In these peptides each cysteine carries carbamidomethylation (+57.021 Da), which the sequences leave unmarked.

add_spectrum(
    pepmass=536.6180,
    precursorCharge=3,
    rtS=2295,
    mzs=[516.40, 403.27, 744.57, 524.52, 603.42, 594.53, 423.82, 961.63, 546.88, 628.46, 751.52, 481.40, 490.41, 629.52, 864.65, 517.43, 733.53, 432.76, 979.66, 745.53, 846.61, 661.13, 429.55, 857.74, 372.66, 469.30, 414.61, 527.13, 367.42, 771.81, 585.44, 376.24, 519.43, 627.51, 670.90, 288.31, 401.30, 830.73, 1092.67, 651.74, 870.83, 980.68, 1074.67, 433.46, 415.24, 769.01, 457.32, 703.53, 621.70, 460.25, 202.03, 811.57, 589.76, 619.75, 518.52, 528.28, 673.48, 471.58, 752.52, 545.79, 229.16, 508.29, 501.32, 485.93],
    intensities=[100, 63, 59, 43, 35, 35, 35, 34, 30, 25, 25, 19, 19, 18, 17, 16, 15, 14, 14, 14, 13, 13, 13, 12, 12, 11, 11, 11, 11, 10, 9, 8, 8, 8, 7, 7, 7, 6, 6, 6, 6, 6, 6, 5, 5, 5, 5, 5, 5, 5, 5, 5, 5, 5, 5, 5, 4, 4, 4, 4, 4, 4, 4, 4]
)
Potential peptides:
1. ETHPNATIDLIDLR (fairly high, 90%)
PTMs: none
Formula: C69H114N20O24
Theoretical neutral mass: 1606.8315 Da
Error: +0.4 ppm
Intensity explained: 69%
Bonds covered: 6 of 13
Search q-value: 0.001
Protein: Pyruvate dehydrogenase E1 component subunit beta (pdhB, A0AAE2EIP0)
Residues: 226-239
Marked peaks: 516.40 [y4] | 403.27 [y3] | 744.57 [y6] | 603.42 [b11^2+] | 594.53 [b11-18^2+] | 423.82 [b8-18^2+] | 961.63 [b9-18] | 546.88 [b10^2+] | 751.52 [b7] | 481.40 [b9-18^2+] | 490.41 [b9^2+] | 864.65 [b8] | 517.43 [y4 isotope] | 733.53 [b7-18] | 432.76 [b8^2+] | 979.66 [b9] | 745.53 [y6 isotope] | 846.61 [b8-18] | 661.13 [b12^2+] | 429.55 [y7^2+] | 857.74 [y7] | 367.42 [b7-18^2+] | 376.24 [b7^2+] | 288.31 [y2] | 1092.67 [b10] | 980.68 [b9 isotope] | 1074.67 [b10-18] | 752.52 [b7 isotope]

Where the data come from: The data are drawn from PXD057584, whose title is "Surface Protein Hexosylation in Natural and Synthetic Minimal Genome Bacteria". Species in the dataset: Mycoplasmoides genitalium G37 and Mycoplasma mycoides subsp. capri str. GM12. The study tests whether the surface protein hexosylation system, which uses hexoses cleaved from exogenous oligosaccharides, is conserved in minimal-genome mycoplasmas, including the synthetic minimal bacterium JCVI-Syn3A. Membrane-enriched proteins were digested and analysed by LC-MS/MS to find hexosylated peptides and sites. Experimental condition: strain: JCVI-Syn3A; material: membrane-enriched cell fraction; genotype: synthetic minimal genome; medium: SP4 medium with 3 mg/mL maltose; time: stationary phase; extract: trypsin/Lys-C digest, C18 cleanup. Protease: trypsin. Measurements were performed with LTQ Orbitrap Velos Pro as the instrument. Fragments were measured at unit resolution, so match them within 0.5 m/z.